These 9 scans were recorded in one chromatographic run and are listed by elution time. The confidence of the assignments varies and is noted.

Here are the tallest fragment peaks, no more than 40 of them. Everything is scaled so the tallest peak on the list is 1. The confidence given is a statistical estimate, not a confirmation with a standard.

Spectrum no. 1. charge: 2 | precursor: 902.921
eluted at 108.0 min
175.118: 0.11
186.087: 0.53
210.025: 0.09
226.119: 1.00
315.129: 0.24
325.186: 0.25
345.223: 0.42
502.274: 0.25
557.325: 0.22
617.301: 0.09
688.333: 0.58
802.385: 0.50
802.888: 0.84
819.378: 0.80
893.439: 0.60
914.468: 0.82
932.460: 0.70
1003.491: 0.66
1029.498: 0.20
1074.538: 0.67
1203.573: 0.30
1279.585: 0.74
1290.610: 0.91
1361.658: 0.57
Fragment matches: y1 at 175.118, y4 at 502.274, y5 at 617.301, y6 at 688.333, y7 at 819.378, y8 at 932.460, y9 at 1003.491, y10 at 1074.538, y11 at 1203.573, y12 at 1290.610, y13 at 1361.658, b2 at 186.087, b3 at 315.129
Best candidate: NAEQASEAALMADQQAR selected as M+1 (confidence 99%)
Formula: C71H118N24O29S
Bonds covered: 13 of 16
Residues the ladder does not order: N1-A2, Q14-A16

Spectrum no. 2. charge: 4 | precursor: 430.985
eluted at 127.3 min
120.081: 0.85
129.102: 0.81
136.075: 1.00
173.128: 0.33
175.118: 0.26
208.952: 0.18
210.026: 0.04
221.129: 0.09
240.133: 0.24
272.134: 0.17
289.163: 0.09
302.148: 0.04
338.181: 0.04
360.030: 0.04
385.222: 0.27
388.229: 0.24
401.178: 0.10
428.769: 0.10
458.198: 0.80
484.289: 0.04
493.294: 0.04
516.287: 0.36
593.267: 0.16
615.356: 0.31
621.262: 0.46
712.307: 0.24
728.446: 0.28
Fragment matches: y1 at 175.118, y2 at 289.163, y3 at 388.229, y4 at 516.287, y5 at 615.356, y6 at 728.446, y7++ at 428.769, y8++ at 493.294, b2 at 272.134, b3 at 401.178, b4 at 458.198, b5 at 621.262, y8-H2O++ at 484.289, a5 at 593.267, Imm-Y at 136.075
Best candidate: RDEGYIEKLVQVNR selected as M+2 (confidence 99%)
Formula: C74H123N23O24
Bonds covered: 12 of 13
Residues the ladder does not order: R1-D2

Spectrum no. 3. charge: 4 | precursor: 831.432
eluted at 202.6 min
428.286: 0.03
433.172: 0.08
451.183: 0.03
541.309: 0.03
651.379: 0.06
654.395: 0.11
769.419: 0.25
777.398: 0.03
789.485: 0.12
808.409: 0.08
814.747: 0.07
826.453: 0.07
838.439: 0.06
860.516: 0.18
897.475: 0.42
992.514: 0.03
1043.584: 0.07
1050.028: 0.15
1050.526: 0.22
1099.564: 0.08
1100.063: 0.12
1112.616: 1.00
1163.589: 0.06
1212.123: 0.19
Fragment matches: y5 at 651.379, y17++ at 992.514, y18++ at 1050.028, y19++ at 1099.564, y21++ at 1163.589, y22++ at 1212.123, y22+++ at 808.409, b5 at 541.309, b6 at 654.395, b7 at 769.419, b8 at 897.475, y18++ isotope at 1050.526, y19++ isotope at 1100.063
Best candidate: RVVEGLDQPGAVDYSC(+57.02)EPKLDGLAVSLLYR selected as M+3 (confidence 90%)
Formula: C146H235N39O47S
Bonds covered: 9 of 29
Residues the ladder does not order: R1-G5, G10-A11, Y14-V25, S26-R30

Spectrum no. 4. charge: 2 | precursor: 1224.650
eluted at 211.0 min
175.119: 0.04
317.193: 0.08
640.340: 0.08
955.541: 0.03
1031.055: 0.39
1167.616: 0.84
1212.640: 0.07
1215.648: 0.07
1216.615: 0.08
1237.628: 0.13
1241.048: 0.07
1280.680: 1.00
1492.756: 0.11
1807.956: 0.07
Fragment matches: y1 at 175.119, y3 at 317.193, y6 at 640.340, y12 at 1280.680, y14 at 1492.756, y18++ at 1031.055, b8 at 955.541, b10 at 1167.616, b16 at 1807.956
Best candidate: ATVDRWLLPDGIEEVLPPEAAR selected as M+1 (confidence 90%)
Formula: C110H175N29O34
Bonds covered: 6 of 21
Residues the ladder does not order: A1-D4, R5-L8, P9-D10, G11-L16, P17-E19

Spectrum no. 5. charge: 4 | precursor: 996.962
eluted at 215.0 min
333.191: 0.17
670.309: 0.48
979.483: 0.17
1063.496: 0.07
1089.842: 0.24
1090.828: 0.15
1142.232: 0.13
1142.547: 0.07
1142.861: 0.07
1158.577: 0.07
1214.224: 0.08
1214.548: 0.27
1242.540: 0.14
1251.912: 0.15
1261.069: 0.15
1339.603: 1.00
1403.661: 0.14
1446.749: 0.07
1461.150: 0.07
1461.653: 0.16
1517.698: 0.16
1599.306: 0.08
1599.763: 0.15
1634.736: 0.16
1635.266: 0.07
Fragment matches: nothing assigned
Best candidate: no confident match

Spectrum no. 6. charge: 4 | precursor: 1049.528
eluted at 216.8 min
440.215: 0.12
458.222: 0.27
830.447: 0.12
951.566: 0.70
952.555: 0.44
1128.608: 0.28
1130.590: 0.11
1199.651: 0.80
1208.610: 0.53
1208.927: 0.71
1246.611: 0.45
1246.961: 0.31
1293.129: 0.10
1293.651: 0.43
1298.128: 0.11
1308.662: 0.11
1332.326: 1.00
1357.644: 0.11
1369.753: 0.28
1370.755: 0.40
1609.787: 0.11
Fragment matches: y7 at 830.447, y10 at 1128.608, y11 at 1199.651, y13 at 1369.753, y24++ at 1293.129, y34+++ at 1208.610, b5 at 458.222, b16 at 1609.787, b5-H2O at 440.215, y13 isotope at 1370.755
Best candidate: TVAGEIGSSTMPHKVNPIDFENSEGNLGIANALFQHLASK selected as M+1 (confidence 35%) or TVAGEIGSSTMPHKVNPIDFEN(+0.98)SEGNLGIANALFQHLASK (confidence 10%) or TVAGEIGSSTMPHKVNPIDFENSEGN(+0.98)LGIANALFQHLASK (confidence 10%)
The extra dalton could be deamidation or an isotope peak.

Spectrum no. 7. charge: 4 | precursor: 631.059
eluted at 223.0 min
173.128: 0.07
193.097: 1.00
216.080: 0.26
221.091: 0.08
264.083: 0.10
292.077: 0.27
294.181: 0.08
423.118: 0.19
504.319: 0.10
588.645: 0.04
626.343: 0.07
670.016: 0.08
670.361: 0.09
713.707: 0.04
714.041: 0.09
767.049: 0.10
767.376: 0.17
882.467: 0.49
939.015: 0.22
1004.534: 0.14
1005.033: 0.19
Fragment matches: y2 at 294.181, y4 at 504.319, y15++ at 882.467, y15+++ at 588.645, y16++ at 939.015, y16+++ at 626.343, y17++ at 1004.534, y18+++ at 713.707, y19+++ at 767.049, b2 at 221.091, a2 at 193.097, C(+57.02)M-CO internal at 264.083, C(+57.02)M internal at 292.077, C(+57.02)MM internal at 423.118, y18+++ isotope at 714.041, y19+++ isotope at 767.376, y17++ isotope at 1005.033
Best candidate: GYC(+57.02)MMIGGEKDVFERLEPLFK selected as M+2 (confidence 90%)
Formula: C113H175N27O32S3
Bonds covered: 7 of 20
Residues the ladder does not order: G1-Y2, G7-E17, P18-L19, F20-K21

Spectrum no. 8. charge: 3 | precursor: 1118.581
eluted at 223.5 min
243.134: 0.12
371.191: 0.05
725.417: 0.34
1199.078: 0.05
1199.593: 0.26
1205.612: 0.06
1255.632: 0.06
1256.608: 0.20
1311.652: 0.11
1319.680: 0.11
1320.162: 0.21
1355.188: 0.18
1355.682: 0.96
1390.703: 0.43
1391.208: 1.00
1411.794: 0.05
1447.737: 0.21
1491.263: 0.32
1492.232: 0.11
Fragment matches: y21++ at 1199.078, y22++ at 1255.632, y23++ at 1319.680, y24++ at 1355.188, y25++ at 1390.703, b2 at 243.134, b3 at 371.191, y24++ isotope at 1355.682, y25++ isotope at 1391.208
Best candidate: LEQSLAAQLAELEAMKGSSELQKEIEFETK selected as M+3 (confidence 45%) or LEQSLAAQ(+0.98)LAELEAMKGSSELQKEIEFETK selected as M+2 (confidence 5%) or LEQSLAAQLAELEAMKGSSELQ(+0.98)KEIEFETK selected as M+2 (confidence 5%)
The extra dalton could be deamidation or an isotope peak.

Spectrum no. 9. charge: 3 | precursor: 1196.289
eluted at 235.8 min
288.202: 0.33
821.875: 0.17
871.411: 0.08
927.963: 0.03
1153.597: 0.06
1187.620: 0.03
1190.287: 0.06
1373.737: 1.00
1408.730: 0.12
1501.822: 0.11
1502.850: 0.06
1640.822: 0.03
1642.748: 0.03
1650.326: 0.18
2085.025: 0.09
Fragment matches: y2 at 288.202, y13 at 1373.737, y14 at 1501.822, b15 at 1642.748, b15++ at 821.875, b16++ at 871.411, b17++ at 927.963, b19 at 2085.025, y11-H2O at 1187.620, b31-H2O++ at 1640.822, precursor-NH3+++ at 1190.287
Best candidate: EAVRESLLDEQEGADVLMVKPAGAYLDVIADIR selected as M+1 (confidence 60%)

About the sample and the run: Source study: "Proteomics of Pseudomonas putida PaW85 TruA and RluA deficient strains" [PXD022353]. Organism: Pseudomonas putida KT2440. Proteins were proteolysed with trypsin. Tandem mass spectra were obtained on LTQ Orbitrap XL.